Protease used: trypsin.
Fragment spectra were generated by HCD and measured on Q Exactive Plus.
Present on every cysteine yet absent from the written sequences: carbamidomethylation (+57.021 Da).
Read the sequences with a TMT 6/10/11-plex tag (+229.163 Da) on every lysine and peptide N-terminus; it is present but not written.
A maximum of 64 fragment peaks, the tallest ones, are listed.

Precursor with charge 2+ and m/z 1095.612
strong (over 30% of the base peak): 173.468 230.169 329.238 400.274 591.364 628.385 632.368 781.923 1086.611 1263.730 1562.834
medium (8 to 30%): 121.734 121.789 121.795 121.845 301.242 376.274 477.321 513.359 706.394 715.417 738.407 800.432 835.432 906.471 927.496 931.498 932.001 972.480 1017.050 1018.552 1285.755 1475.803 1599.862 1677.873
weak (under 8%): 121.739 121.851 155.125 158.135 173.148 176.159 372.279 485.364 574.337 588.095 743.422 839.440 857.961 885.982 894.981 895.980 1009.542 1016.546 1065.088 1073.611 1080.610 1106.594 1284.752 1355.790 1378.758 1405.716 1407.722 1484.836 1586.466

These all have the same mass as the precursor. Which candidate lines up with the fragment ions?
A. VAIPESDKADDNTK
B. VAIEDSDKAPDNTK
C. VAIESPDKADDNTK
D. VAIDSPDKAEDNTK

D (VAIDSPDKAEDNTK).

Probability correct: 0.99
Interpreted peaks: y1 at 376.274 | y2 at 477.321 | y3 at 591.364 | y4 at 706.394 | y5 at 835.432 | y6 at 906.471 | y7 at 1263.730 | y7²⁺ at 632.368 | y8 at 1378.758 | y9 at 1475.803 | y9²⁺ at 738.407 | y10 at 1562.834 | y10²⁺ at 781.923 | y11 at 1677.873 | y11²⁺ at 839.440 | y12²⁺ at 895.980 | y13²⁺ at 931.498 | b1 at 329.238 | b2 at 400.274 | b3 at 513.359 | b4 at 628.385 | b5 at 715.417 | b7 at 927.496 | b8 at 1284.752 | b9 at 1355.790 | b10 at 1484.836 | b11 at 1599.862 | b11²⁺ at 800.432 | y3-NH3 at 574.337 | a1 at 301.242 | a2 at 372.279 | a3 at 485.364 | p-H2O²⁺ at 1086.611 | whole tag at 230.169 | y13²⁺ isotope at 932.001